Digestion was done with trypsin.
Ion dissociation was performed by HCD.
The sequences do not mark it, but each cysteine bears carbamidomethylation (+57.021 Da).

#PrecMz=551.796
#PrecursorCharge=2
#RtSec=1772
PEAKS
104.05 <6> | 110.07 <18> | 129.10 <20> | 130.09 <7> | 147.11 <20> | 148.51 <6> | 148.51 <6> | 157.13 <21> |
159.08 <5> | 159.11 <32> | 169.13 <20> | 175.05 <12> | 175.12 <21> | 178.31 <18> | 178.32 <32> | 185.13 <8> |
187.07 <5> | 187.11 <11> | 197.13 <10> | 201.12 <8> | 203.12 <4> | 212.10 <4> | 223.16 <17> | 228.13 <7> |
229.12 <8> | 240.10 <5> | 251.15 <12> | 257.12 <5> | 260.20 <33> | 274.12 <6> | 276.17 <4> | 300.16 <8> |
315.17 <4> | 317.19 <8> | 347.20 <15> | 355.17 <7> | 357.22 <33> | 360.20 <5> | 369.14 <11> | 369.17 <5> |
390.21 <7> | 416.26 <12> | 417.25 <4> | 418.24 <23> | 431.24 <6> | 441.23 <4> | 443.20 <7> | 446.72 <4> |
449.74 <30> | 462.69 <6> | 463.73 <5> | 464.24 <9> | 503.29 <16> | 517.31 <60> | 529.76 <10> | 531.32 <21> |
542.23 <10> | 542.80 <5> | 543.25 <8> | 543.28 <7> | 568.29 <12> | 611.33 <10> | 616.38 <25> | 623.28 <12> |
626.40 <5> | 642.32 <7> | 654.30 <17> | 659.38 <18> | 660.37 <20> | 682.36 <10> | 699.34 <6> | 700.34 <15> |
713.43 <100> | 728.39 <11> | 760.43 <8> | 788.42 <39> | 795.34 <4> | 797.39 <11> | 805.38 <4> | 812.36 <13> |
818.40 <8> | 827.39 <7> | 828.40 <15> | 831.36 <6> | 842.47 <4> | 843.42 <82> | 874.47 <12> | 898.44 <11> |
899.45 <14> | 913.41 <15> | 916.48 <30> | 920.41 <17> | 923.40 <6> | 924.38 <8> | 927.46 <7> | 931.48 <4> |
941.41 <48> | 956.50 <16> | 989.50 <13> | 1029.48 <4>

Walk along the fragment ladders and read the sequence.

Charge 2+ and m/z 551.796 put the neutral mass of the precursor at 1101.577 Da.

y ladder, starting at 19.018 for water plus a proton, read from the C-terminus:
y1 175.12: +156.10 = R
y2 276.17: +101.05 = T
y3 347.20: +71.03 = A
y4 418.24: +71.04 = A
y5 531.32: +113.08 = L/I
y6 660.37: +129.05 = E
y7 788.42: +128.05 = Q
y8 916.48: +128.06 = Q
From the final y ion to the full peptide (MH+): 186.10 = a gap that could be S + V

b series, reading in from the N-terminus, initial value a proton (1.007):
b2 187.11: +186.10 = a gap that could be S + V
b3 315.17: +128.06 = Q

These steps get as far as [186.10]QQELAATR, leaving the gaps open. Any L could be I.

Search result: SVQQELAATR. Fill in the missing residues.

- SV: calculated 186.100, observed 186.10
The whole peptide comes to 1101.578 Da, against 1101.577 measured.

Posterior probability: 99%
Fragment assignments:
a2	159.11
y1	175.12
b2	187.11
y2	276.17
b3	315.17
y3	347.20
y4	418.24
y8-H2O^2	449.74
y5	531.32
p-NH3^2	543.28
y6	660.37
y7	788.42
y8-NH3	899.45
y8	916.48